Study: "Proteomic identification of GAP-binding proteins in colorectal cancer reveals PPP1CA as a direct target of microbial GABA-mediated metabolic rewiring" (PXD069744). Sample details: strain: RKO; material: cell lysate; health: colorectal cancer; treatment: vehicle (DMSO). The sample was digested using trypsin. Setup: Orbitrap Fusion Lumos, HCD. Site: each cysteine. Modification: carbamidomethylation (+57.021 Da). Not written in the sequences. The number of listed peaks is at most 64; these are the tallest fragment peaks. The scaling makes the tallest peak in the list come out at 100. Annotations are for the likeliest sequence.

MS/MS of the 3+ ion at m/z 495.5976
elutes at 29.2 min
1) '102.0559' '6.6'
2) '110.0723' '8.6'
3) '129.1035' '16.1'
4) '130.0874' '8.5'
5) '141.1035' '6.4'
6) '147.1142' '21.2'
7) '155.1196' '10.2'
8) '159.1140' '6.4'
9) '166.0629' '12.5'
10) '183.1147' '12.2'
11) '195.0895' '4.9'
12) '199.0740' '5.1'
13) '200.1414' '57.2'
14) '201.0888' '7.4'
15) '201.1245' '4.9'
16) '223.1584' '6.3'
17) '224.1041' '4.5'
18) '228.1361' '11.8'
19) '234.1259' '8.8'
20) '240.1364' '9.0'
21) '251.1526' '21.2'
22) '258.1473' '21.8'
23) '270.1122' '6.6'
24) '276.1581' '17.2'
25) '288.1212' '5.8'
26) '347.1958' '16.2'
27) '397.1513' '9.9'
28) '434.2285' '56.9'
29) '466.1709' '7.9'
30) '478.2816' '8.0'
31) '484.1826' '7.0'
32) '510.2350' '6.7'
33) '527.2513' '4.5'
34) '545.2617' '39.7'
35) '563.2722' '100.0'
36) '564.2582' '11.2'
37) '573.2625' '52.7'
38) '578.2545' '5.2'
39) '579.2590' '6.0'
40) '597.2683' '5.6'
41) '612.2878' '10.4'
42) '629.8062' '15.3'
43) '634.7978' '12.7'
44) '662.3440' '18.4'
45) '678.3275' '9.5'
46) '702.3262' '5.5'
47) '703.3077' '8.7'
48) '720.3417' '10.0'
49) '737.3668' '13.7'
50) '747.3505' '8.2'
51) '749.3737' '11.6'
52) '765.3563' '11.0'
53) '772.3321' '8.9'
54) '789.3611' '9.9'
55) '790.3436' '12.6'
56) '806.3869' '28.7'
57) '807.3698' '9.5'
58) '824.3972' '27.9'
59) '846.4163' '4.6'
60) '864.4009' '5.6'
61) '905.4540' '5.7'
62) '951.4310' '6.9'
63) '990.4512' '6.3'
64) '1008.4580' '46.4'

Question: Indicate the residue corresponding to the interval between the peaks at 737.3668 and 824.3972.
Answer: gap=87.0304; residue=serine (S); residue mass=87.0320

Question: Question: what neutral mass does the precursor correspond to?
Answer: Neutral mass: 1483.771 Da; formula: (m/z − 1.00728) × 3.

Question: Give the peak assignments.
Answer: y1 +K (147.1142), y2 +E (276.1581), y3 +A (347.1958), y4 +S (434.2285), b2 +NI (228.1361), b4 +IH (478.2816), b7 +GSD (737.3668), b8 +S (824.3972), y1-H2O (129.1035), y1-NH3 (130.0874), y2-H2O (258.1473), b7-NH3 (720.3417), b8-H2O (806.3869), b8-NH3 (807.3698), b9-H2O (905.4540), a2 (200.1414), internal-SAE-H2O (270.1122), internal-SAE (288.1212), internal-HGSD (397.1513), imm E (102.0559), imm H (110.0723)

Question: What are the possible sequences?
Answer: NIIHGSDSVKSAEK (99%)

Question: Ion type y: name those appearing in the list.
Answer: y1, y2, y3 and y4.

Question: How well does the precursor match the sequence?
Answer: The error is +5.3 ppm relative to the theoretical m/z of 495.5950.

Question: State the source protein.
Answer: Putative nucleoside diphosphate kinase (NME2P1, O60361), residues 100 to 113; number of other genes with the same peptide: 1.